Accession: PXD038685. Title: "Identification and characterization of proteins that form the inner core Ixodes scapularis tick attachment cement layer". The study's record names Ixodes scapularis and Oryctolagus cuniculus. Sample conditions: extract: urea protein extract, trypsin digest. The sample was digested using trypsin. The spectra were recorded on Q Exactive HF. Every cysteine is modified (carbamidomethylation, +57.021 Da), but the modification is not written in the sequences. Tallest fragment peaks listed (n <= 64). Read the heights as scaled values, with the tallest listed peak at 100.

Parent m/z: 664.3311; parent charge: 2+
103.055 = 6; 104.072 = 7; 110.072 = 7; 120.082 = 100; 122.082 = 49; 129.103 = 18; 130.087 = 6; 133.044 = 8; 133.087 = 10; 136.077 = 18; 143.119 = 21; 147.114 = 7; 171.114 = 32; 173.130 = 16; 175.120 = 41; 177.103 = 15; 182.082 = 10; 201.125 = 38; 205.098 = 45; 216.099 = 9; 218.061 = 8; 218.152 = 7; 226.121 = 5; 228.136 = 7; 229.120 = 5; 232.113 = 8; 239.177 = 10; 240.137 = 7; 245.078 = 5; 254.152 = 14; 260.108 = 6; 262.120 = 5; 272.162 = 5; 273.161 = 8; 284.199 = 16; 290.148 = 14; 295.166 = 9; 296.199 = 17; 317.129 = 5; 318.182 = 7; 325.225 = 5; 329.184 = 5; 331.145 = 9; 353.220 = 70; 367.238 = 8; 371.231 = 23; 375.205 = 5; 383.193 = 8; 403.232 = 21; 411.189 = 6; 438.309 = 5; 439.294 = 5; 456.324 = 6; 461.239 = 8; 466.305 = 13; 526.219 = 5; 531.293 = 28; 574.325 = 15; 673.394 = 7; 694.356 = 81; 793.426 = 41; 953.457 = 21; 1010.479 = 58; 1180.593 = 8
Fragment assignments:
mz,ion
120.08,imm(F)
133.04,imm(C(cam))
136.08,imm(Y)
143.12,int(GL-28)
171.11,int(GL)
175.12,y1
177.10,a2
201.13,int(LD-28)
205.10,b2
218.06,int(GC)
228.14,int(GLG)
229.12,int(LD)
232.11,int(CV-28)
260.11,int(CV)
290.15,y2
317.13,int(GCV)
318.18,b3
331.15,int(LGC)
375.21,b4
403.23,y3
531.29,y4
694.36,y5
793.43,y6
953.46,y7
1010.48,y8
1180.59,y10
Shortlist: {"FGLGCVYQLDR": 0.99}
PTMs: only the fixed ones
Calculated mass: 1326.6391 Da
Explained intensity: 60%
Cleavages seen: 10 of 10
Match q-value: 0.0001
From protein: Voltage-dependent anion-selective channel, putative (IscW_ISCW000781, B7P5X8)
Residues: 218-228
Protein's organism: Ixodes scapularis
Order not shown by the fragments: none